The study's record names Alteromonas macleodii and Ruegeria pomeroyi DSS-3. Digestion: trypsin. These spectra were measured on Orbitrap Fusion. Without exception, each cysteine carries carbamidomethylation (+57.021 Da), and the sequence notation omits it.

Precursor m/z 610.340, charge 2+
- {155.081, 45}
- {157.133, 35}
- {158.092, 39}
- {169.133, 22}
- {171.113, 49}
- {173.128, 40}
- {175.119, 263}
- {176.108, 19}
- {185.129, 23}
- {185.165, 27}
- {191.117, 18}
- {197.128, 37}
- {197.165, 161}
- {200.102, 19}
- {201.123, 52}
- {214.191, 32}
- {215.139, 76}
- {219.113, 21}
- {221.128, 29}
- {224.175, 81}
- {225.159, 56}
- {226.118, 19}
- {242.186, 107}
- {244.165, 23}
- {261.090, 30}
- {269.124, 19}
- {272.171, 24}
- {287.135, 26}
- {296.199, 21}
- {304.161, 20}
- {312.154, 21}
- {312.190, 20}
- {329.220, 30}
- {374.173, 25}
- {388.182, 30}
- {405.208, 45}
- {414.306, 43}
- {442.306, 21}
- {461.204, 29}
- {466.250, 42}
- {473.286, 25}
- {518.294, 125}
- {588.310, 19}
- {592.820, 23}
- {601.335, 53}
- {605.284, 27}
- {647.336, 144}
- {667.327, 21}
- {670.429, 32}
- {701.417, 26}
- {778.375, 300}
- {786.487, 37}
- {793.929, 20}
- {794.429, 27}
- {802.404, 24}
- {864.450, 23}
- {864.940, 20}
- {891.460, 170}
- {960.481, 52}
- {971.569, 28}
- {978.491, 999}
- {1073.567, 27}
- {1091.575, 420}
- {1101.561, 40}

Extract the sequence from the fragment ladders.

The neutral mass calculated from the precursor m/z 610.340 and charge 2+ is 1218.665 Da.

For the y series, read from the C-terminus and start from water plus a proton (19.018):
y1 175.119: +156.101 = R
y2 304.161: +129.042 = E
y3 405.208: +101.047 = T
y4 518.294: +113.086 = L/I
y5 647.336: +129.042 = E
y6 778.375: +131.039 = M
y7 891.460: +113.085 = L/I
y8 978.491: +87.031 = S
y9 1091.575: +113.084 = L/I
Last y ion to MH+: 128.10 = K

Take a proton (1.007) as the start and read the b series from the N-terminus:
b2 242.186: +241.179 = tentatively K + L/I, order unknown
b3 329.220: +87.034 = S
b4 442.306: +113.086 = L/I

The peptide comes out as KLSLMELTER, calculated mass 1218.664 Da. The steps do not tell L from I, so the letters chosen there are not shown by the ladders.

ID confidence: 99%
Interpreted peaks: y1-NH3 158.092, int(LS-CO) 173.128, y1 175.119, int(LT-H2O) 197.128, int(LS) 201.123, a2 214.191, int(LT) 215.139, b2-H2O 224.175, b2-NH3 225.159, b2 242.186, int(ME) 261.090, y2-NH3 287.135, y2 304.161, b3-NH3 312.190, b3 329.220, int(LME) 374.173, y3-NH3 388.182, y3 405.208, a4 414.306, b4 442.306, int(SLME) 461.204, y4 518.294, precursor-H2O²⁺ 601.335, y5 647.336, y6 778.375, y7 891.460, y8-H2O 960.481, y8 978.491, y9-H2O 1073.567, y9 1091.575